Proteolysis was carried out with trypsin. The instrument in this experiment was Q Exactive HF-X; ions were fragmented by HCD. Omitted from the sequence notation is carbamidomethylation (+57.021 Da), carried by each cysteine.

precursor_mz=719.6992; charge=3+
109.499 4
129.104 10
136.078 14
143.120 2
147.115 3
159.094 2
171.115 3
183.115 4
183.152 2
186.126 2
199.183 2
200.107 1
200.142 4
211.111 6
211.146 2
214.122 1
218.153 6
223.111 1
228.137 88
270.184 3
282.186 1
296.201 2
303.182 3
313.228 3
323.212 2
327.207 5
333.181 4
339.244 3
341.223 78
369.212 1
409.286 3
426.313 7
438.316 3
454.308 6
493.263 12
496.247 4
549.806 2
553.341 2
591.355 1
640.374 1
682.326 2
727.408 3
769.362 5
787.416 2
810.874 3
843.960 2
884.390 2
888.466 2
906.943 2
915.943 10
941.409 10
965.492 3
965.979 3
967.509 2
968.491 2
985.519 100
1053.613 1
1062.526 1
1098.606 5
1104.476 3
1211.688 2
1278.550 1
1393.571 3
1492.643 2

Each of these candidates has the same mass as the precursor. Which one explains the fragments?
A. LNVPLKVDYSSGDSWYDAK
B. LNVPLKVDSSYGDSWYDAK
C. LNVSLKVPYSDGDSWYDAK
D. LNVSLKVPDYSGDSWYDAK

Which one? B, LNVPLKVDSSYGDSWYDAK. The number of matched b and y ions is 15 for A, 17 for B, 11 for C and 11 for D.

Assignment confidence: confident
Assignments: y1 at 147.115 | y2 at 218.153 | y3 at 333.181 | y4 at 496.247 | y5 at 682.326 | y6 at 769.362 | y7 at 884.390 | y8 at 941.409 | y9 at 1104.476 | y11 at 1278.550 | y12 at 1393.571 | y13 at 1492.643 | y14++ at 810.874 | y16++ at 915.943 | b2 at 228.137 | b3 at 327.207 | b10 at 1053.613 | y1-H2O at 129.104 | y16-H2O++ at 906.943 | b2-NH3 at 211.111 | a2 at 200.142 | internal PLK at 339.244 | internal VPLK at 438.316 | internal PLKVD at 553.341 | internal PLKVDS at 640.374 | Y immonium at 136.078 | W immonium at 159.094